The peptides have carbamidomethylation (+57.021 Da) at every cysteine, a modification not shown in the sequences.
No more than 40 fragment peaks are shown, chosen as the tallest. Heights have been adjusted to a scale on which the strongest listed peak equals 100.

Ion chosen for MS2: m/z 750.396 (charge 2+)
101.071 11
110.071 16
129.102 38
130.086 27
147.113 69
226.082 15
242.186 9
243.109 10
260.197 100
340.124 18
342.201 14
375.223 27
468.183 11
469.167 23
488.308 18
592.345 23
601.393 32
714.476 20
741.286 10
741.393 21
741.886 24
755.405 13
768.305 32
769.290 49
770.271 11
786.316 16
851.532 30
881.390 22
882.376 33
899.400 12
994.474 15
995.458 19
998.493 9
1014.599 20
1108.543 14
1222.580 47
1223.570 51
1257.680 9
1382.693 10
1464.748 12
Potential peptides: {"QNNEYHILLDIK": 0.99}
Modifications: none | Monoisotopic mass: 1498.7780 Da | Bonds covered: 9 of 11 | Observed mass: 1498.777 Da | Stretches of unproven order: Q1-N2, N3-E4
Fragment matches:
147.11 y1 +K
260.20 y2 +I
375.22 y3 +D
488.31 y4 +L
601.39 y5 +L
714.48 y6 +I
851.53 y7 +H
1014.60 y8 +Y
1257.68 y10 +NE
243.11 b2 +QN
786.32 b6
899.40 b7 +I
129.10 y1-18
130.09 y1-17
242.19 y2-18
226.08 b2-17
340.12 b3-17
468.18 b4-18
469.17 b4-17
768.31 b6-18
769.29 b6-17
881.39 b7-18
882.38 b7-17
994.47 b8-18
995.46 b8-17
1108.54 b9-17
1222.58 b10-18
1223.57 b10-17
101.07 a1
741.39 prec-18^2+
741.89 prec-17^2+
342.20 internal LLD
110.07 imm. H

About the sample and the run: Sample conditions: material: cells. Digestion: trypsin. Tandem mass spectra were obtained on Orbitrap Fusion Lumos.